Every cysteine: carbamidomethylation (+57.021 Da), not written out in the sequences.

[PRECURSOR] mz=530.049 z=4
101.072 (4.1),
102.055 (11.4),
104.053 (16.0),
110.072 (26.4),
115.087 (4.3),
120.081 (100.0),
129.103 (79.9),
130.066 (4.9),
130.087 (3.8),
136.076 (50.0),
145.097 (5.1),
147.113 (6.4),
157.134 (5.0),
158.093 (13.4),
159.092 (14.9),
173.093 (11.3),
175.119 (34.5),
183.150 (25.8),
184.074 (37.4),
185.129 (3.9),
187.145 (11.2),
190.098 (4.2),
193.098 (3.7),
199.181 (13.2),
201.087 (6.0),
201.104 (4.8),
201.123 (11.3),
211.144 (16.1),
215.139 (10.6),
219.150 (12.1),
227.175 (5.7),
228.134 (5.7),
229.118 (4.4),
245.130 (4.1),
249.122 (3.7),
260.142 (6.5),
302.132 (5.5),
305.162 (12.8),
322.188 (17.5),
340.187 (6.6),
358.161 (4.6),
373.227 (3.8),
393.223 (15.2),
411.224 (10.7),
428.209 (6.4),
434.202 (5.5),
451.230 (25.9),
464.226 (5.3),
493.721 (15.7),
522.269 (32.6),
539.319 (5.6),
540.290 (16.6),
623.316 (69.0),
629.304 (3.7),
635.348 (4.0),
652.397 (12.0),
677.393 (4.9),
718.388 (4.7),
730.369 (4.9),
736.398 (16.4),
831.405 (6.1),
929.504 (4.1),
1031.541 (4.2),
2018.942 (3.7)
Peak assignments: none made
Candidate: no reliable match
Observed mass: 2116.167 Da

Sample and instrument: Sample: Neurospora crassa. Recorded for this sample: strain: FGSC 2489; genotype: wild type; medium: Vogel's salts, pre-grown on 2% sucrose; treatment: D-galacturonic acid + L-rhamnose; dose: 1 mM each; time: 2 minute. For digestion, trypsin was used. Spectra were acquired on Q Exactive.